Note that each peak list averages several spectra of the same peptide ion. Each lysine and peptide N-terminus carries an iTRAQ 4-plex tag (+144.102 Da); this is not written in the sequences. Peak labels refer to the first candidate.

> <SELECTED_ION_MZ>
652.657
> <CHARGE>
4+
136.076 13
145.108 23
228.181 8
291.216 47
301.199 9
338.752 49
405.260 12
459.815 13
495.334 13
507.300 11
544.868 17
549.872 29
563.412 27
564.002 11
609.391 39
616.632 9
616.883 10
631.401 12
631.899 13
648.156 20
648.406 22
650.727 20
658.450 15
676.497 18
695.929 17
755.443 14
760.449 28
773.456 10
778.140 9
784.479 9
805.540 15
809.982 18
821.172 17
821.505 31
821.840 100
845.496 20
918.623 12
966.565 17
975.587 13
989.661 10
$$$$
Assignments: 291.216 [y1] | 563.412 [y2] | 676.497 [y3] | 338.752 [y3^2] | 805.540 [y4] | 918.623 [y5] | 459.815 [y5^2] | 989.661 [y6] | 495.334 [y6^2] | 544.868 [y7^2] | 609.391 [y8^2] | 755.443 [y10^2] | 975.587 [y13^2] | 650.727 [y13^3] | 658.450 [b3] | 549.872 [b6^2] | 631.401 [b7^2] | 695.929 [b8^2] | 760.449 [b9^2] | 507.300 [b9^3] | 809.982 [b10^2] | 845.496 [b11^2] | 564.002 [b11^3] | 966.565 [b13^2] | 405.260 [b5-NH3^2] | 648.156 [prec-H2O^4] | 648.406 [prec-NH3^4] | 136.076 [imm Y] | 145.108 [whole tag] | 631.899 [b7^2 isotope]
Possible identities:
1. LQKPAKYEEVALEIKK: near certain, 99%
Theoretical neutral mass: 2606.5980 Da; Intensity explained: 74%; Backbone bonds with an ion: 11 of 15

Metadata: Organism(s): Plasmodium falciparum. Fragment ions were generated by HCD.